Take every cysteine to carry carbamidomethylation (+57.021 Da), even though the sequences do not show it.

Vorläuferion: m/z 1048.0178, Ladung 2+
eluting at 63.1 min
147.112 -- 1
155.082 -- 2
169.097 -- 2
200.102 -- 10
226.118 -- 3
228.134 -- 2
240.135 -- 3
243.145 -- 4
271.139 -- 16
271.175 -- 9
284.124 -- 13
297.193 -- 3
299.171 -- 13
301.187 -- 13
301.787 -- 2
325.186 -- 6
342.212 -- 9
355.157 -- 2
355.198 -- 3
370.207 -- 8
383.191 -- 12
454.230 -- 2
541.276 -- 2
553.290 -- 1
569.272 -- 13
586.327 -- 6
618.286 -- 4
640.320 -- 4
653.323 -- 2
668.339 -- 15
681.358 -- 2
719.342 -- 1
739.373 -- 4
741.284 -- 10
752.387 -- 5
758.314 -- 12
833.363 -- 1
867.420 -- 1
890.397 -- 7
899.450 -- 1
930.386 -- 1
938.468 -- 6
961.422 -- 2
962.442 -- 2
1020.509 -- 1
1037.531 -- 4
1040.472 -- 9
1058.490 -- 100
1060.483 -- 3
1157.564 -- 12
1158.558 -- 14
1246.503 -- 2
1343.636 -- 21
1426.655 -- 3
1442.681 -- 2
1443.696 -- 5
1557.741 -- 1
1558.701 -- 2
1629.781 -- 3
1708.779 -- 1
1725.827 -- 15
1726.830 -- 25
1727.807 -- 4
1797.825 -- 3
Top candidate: AGAVAPADVWVPAGNTGMEPGK
Reliability: 99%
Modifications: none
Molecular formula: C92H143N25O29S
Error: +0.3 ppm
Intensity explained: 78%
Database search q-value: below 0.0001
Protein match: 60S acidic ribosomal protein P0 (SMACR_00356, A0A8S8ZQ76)
Precursor neutral mass: 2094.021 Da
Order not shown by the fragments: A1-A3, P6-A7, G14-N15, G17-E19, P20-G21
Assigned peaks:
y(1)	147.112
internal-PG	155.082
internal-AP	169.097
b(3)	200.102
internal-PAG	226.118
internal-GAV	228.134
internal-APA	240.135
a(4)	271.175
internal-PAD	284.124
b(4)	299.171
y(3)	301.187
internal-VPAG	325.186
a(5)	342.212
internal-APAD	355.157
b(5)	370.207
internal-PADV	383.191
internal-PADVW	569.272
y(6)	618.286
b(8)	653.323
internal-PADVWV	668.339
y(7)	719.342
b(9)	752.387
y(9)	890.397
b(10)	938.468
y(10)	961.422
b(11)	1037.531
y(11)-H2O	1040.472
y(11)	1058.490
y(12)	1157.564
y(12) isotope	1158.558
y(13)	1343.636
y(15)	1557.741
y(17)-NH3	1708.779
y(17)	1725.827
y(17) isotope	1726.830

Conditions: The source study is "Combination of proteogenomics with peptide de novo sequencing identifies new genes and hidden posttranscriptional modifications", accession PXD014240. Organism of origin: Sordaria macrospora. Experimental condition: strain: R19027 (wild type); genotype: wild type; genome: PRJNA391581; material: mycelium; time: 7 days; medium: BMM liquid medium; method: trypsin digestion, pH 8. The protein sample was treated with trypsin for digestion.